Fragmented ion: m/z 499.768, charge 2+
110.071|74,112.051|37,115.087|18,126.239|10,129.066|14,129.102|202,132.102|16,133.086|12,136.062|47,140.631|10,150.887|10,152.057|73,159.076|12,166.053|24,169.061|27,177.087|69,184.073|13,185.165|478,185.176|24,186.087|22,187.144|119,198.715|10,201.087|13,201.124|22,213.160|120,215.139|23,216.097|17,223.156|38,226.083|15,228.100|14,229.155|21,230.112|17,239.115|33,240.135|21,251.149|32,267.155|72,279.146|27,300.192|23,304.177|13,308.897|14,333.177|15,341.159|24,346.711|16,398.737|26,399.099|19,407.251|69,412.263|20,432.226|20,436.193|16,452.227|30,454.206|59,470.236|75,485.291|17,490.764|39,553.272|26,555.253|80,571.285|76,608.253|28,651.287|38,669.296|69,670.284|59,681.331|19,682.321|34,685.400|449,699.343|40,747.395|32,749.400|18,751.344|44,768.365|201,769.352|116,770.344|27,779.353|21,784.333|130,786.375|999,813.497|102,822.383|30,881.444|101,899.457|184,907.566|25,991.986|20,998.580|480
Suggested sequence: VLSQTHTNV (prob. 0.99)
Modifications: none; Monoisotopic mass: 997.5193 Da; Precursor neutral mass: 997.521 Da; Order not fixed by the main ion series: T7-N8
Peak annotations:
  110.071 imm(H)
  185.165 a2
  201.124 internal LS
  213.160 b2
  216.097 internal SQ
  230.112 internal QT
  239.115 internal TH
  300.192 b3
  333.177 y3
  432.226 b8-H2O++
  452.227 y4-H2O
  454.206 internal SQTH
  470.236 y4
  490.764 precursor-H2O++
  553.272 y5-H2O
  571.285 y5
  681.331 y6-H2O
  682.321 y6-NH3
  699.343 y6
  749.400 b7-H2O
  768.365 y7-H2O
  769.352 y7-NH3
  786.375 y7
  881.444 b8
  899.457 y8

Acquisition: The material is from Homo sapiens. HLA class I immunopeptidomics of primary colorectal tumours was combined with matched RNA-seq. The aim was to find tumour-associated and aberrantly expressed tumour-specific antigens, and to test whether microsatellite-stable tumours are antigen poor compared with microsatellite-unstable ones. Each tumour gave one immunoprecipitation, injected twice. Experimental condition: material: primary tumor tissue (colon); clinical group: colorectal adenocarcinoma; extract: HLA class I peptides (W6/32 immunoprecipitation). Enzyme field: none; sample not digested. Instrument = Orbitrap Ascend.